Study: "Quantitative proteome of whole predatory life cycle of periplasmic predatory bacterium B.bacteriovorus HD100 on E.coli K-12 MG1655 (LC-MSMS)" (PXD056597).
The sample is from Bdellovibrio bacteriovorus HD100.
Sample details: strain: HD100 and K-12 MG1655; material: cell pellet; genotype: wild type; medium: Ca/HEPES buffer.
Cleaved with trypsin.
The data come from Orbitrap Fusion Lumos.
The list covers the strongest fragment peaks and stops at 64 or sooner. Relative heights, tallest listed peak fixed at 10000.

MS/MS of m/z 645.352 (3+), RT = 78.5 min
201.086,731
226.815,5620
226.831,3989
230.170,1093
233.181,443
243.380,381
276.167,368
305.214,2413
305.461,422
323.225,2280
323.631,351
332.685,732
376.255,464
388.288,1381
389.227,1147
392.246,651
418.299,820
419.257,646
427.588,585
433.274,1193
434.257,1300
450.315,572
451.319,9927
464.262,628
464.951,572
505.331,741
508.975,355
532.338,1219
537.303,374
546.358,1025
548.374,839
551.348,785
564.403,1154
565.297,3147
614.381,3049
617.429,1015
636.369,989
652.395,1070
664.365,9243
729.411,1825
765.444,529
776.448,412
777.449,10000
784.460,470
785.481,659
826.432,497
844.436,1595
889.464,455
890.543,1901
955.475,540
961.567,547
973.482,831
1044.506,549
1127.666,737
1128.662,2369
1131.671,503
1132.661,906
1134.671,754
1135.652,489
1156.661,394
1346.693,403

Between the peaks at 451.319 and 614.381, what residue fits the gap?
It works out to 163.062, which fits tyrosine (Y) (residue mass 163.063).

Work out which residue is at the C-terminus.
It is lysine (K).

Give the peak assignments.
[(451.32, "y1"), (614.38, "y2"), (729.41, "y3"), (844.44, "y4"), (973.48, "y5"), (1044.51, "y6"), (434.26, "b1"), (565.30, "b2"), (664.37, "b3"), (777.45, "b4"), (890.54, "b5"), (961.57, "b6"), (826.43, "y4-H2O"), (955.48, "y5-H2O"), (537.30, "a2"), (636.37, "a3"), (201.09, "AE internal"), (305.21, "cleaved tag")]

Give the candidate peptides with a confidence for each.
(+304.21)-EMVLLAEDDYK(+304.21)
Conf.: confident

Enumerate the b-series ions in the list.
b1, b2, b3, b4, b5 and b6.

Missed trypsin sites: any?
There are none.

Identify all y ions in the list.
y1, y2, y3, y4, y5 and y6.